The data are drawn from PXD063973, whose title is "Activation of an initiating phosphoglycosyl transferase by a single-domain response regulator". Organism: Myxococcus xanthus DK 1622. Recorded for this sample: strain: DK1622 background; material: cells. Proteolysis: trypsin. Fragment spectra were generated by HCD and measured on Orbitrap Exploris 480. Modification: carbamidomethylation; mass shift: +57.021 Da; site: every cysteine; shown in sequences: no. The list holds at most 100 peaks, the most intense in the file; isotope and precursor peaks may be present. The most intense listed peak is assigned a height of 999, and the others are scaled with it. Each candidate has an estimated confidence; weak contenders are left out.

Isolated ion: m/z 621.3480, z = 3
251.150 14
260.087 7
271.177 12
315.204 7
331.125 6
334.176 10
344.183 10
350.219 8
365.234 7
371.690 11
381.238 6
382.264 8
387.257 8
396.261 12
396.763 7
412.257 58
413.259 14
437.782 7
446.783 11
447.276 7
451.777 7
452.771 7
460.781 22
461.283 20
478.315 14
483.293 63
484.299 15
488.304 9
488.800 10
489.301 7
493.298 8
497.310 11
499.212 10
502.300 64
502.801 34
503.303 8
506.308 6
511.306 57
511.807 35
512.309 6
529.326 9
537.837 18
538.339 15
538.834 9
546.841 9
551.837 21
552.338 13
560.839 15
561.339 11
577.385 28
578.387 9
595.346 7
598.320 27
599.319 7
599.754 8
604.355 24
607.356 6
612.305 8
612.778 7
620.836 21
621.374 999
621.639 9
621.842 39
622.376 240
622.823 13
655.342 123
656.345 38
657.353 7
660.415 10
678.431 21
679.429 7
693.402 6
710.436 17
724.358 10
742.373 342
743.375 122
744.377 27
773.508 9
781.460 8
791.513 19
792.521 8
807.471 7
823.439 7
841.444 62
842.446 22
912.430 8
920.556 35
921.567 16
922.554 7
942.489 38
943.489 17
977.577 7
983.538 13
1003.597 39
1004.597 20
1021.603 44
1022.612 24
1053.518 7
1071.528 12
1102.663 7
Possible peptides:
  VKHLVTLETVSGDAPAPK	almost certain
Mods: none
Molecular formula: C83H140N22O26
Calculated monoisotopic mass: 1861.0309 Da
Precursor mass error: -4.7 ppm
Intensity explained: 52%
Backbone bonds with an ion: 13 of 17
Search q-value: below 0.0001
From protein: Large ribosomal subunit protein uL30 (rpmD, Q1D757)
Protein positions: 49-66
Measured neutral mass: 1861.022 Da
Fragment matches: y8 (742.373) | y7 (655.342) | y8 isotope (743.375) | b9-H2O++ (502.300) | y5 (483.293) | y9 (841.444) | y4 (412.257) | b9++ (511.306) | b9 (1021.603) | b9-H2O (1003.597) | y10 (942.489) | y7 isotope (656.345) | b9++ isotope (511.807) | b8 (920.556) | b9-H2O++ isotope (502.801) | b5 (577.385) | y8 2nd isotope (744.377) | y6 (598.320) | b11++ (604.355) | b9 isotope (1022.612) | b8++ (460.781) | y9 isotope (842.446) | b10-H2O++ (551.837) | b6 (678.431) | b9-H2O isotope (1004.597) | b8++ isotope (461.283) | b7 (791.513) | y10 isotope (943.489) | b8 isotope (921.567) | b10++ (560.839) | y5 isotope (484.299) | int. HL (251.150) | y4 isotope (413.259) | b4 (478.315) | b10-H2O++ isotope (552.338) | b7++ (396.261) | y11 (1071.528) | y8++ (371.690) | b10++ isotope (561.339) | y8-H2O (724.358) | int. TLE (344.183) | b6-H2O (660.415) | b7-H2O (773.508) | b5 isotope (578.387) | b9-H2O++ 2nd isotope (503.303) | b7-H2O++ (387.257) | int. HLV (350.219) | b7 isotope (792.521) | y7 2nd isotope (657.353) | y3 (315.204) | b7++ isotope (396.763) | b6 isotope (679.429) | int. SGD (260.087) | y6 isotope (599.319) | b10-H2O (1102.663) | b8-H2O++ (451.777) | b11-H2O++ (595.346) | b3 (365.234) | y11-H2O (1053.518) | int. SGDA (331.125) | b9++ 2nd isotope (512.309)